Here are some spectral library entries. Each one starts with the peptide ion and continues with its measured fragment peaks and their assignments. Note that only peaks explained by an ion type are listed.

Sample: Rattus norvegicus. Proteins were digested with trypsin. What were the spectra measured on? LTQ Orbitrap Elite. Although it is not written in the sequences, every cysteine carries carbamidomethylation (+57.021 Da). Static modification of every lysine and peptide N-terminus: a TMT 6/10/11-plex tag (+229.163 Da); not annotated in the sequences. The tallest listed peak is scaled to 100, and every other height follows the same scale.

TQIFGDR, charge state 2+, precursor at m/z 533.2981
101.071   5 Imm-Q
112.086   7 Imm-R-NH3
120.081   16 Imm-F
158.093   11 y(1)-NH3
175.119   54 y(1)
230.170   100 tag ion
330.140   4 y(3)-NH3
331.217   10 b(1)
347.167   4 y(3)
459.277   19 b(2)
477.209   6 y(4)-NH3
494.237   4 y(4)
524.294   4 precursor-H2O++
572.361   14 b(3)
607.323   4 y(5)
719.430   6 b(4)
735.383   5 y(6)
891.476   6 b(6)
P(correct): 0.99

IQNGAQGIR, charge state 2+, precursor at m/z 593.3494
101.071   12 Imm-Q
112.087   5 Imm-R-NH3
158.092   20 y(1)-NH3
175.119   54 y(1)
230.170   100 tag ion
271.177   6 y(2)-NH3
315.259   21 a(1)
328.199   8 y(3)-NH3
343.255   24 b(1)
471.317   9 b(2)
584.348   7 precursor-H2O++
584.833   12 precursor-NH3++
601.345   8 y(6)
642.376   13 b(4)
696.395   7 b(5)-NH3
713.409   19 b(5)
715.393   9 y(7)
841.484   7 b(6)
843.443   23 y(8)
881.477   5 b(7)-NH3
898.493   18 b(7)
P(correct): 0.99

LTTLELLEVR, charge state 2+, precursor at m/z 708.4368
102.055   10 Imm-E
158.092   17 y(1)-NH3
175.119   67 y(1)
230.170   100 tag ion
257.160   7 y(2)-NH3
274.187   78 y(2)
315.260   29 a(1)
343.255   29 b(1)
444.304   15 b(2)
545.353   21 b(3)
629.403   19 y(5)
658.438   14 b(4)
699.438   11 precursor-H2O++
787.477   63 b(5)
900.562   39 b(6)
972.591   14 y(8)
1013.669   13 b(7)
1073.640   22 y(9)
1142.706   15 b(8)
P(correct): 0.99

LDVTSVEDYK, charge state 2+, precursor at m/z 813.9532
230.170   100 tag ion
315.259   19 a(1)
343.254   18 b(1)
376.276   38 y(1)
458.281   75 b(2)
529.353   6 a(3)
539.339   61 y(2)
557.350   19 b(3)
654.365   16 y(3)
658.398   17 b(4)
717.432   5 a(5)
727.419   5 b(5)-H2O
745.429   15 b(5)
783.411   13 y(4)
804.949   5 precursor-H2O++
816.501   5 a(6)
826.488   4 b(6)-H2O
844.497   8 b(6)
882.476   6 y(5)
969.508   15 y(6)
973.541   10 b(7)
1070.557   18 y(7)
1088.568   32 b(8)
1169.621   10 y(8)
1284.654   11 y(9)
P(correct): 0.99